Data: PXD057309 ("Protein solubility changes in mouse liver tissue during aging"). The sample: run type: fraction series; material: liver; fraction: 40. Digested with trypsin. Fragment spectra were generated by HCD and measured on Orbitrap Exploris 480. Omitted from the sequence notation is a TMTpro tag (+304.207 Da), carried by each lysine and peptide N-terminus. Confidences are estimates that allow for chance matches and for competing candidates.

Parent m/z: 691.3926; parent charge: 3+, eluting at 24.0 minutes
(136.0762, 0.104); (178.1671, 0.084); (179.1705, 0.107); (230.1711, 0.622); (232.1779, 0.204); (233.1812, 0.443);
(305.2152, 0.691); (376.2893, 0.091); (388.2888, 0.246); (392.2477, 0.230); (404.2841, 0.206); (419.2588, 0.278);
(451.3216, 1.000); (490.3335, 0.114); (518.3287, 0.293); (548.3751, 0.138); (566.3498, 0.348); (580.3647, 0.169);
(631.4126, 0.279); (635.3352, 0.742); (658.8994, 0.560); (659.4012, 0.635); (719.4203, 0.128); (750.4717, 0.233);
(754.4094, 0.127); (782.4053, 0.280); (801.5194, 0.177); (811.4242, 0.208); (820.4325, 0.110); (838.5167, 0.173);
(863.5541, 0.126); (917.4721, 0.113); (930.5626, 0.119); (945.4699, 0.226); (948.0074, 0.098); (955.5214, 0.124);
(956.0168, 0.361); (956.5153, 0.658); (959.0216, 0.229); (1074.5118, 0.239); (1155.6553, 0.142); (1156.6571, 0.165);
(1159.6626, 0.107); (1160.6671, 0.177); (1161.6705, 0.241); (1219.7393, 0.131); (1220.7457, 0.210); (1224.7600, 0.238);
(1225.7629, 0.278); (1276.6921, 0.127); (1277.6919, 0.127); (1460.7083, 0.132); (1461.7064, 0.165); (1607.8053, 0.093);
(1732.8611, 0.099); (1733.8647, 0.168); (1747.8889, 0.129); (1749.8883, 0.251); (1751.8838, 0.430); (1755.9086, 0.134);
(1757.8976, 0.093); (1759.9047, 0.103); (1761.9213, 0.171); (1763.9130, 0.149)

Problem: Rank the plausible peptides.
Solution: SQDFYEKDK - 99%

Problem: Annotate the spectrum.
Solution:
imm. Y 136.0762
tag ion 305.2152
b1+ 392.2477
y1+ 451.3216
y2+ 566.3498
b3+ 635.3352
y6++ 719.4203
a4+ 754.4094
b4+ 782.4053
b8++ 811.4242
a5+ 917.4721
b5+ 945.4699
b6+ 1074.5118

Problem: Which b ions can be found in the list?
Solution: b1, b3, b4, b5, b6 and b8.

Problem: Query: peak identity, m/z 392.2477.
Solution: The ion observed at m/z 392.2477 is b1+. It represents the first residue (S), charge 1+.